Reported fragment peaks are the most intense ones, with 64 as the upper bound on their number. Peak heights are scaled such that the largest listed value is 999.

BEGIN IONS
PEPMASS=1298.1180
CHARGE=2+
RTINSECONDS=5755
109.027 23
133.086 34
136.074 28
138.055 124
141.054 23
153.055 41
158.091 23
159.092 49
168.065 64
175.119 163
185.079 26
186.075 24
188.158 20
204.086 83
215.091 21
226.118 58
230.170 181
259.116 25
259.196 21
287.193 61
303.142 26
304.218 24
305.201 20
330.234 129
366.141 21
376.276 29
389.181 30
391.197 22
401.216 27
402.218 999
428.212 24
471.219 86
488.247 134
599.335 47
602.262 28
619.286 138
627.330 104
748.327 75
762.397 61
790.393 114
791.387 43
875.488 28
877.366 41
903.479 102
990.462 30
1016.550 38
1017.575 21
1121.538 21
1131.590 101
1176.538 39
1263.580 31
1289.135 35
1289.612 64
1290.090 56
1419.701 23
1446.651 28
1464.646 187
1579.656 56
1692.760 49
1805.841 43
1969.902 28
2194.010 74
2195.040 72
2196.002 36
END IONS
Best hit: [+229.1629]-GDPQYLLDSNSWIEEMPSER (99%)
Elemental formula: C110[13C]4H172N27[15N]O39S; Theoretical neutral mass: 2594.2162 Da; Bond coverage: 16 of 19; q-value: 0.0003; Observed mass: 2594.221 Da; Residues whose order the peaks leave open: P3-Q4, S9-N10, S18-E19
Peaks accounted for: 136.07 (Y immonium); 158.09 (y1-NH3); 159.09 (W immonium); 175.12 (y1); 226.12 (int PQ); 230.17 (intact tag); 259.20 (a1); 287.19 (b1); 389.18 (int PQY); 391.20 (y3); 402.22 (b2); 471.22 (y4-NH3); 488.25 (y4); 599.34 (a4); 602.26 (y5-NH3); 619.29 (y5); 627.33 (b4); 748.33 (y6); 762.40 (a5); 790.39 (b5); 875.49 (a6); 877.37 (y7); 903.48 (b6); 990.46 (y8); 1016.55 (b7); 1131.59 (b8); 1176.54 (y9); 1263.58 (y10); 1289.61 (precursor-NH3^2); 1419.70 (b11); 1446.65 (y12-H2O); 1464.65 (y12); 1579.66 (y13); 1692.76 (y14); 1805.84 (y15); 2194.01 (y18)

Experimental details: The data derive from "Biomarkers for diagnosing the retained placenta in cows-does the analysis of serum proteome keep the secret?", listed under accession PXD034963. This one is from Bos taurus. Experimental condition: material: serum; time: 12-24 h after calving; mixed groups: retained placenta and physiologic puerperium samples plus pooled internal standard. Digestion: trypsin. Which instrument? Q Exactive.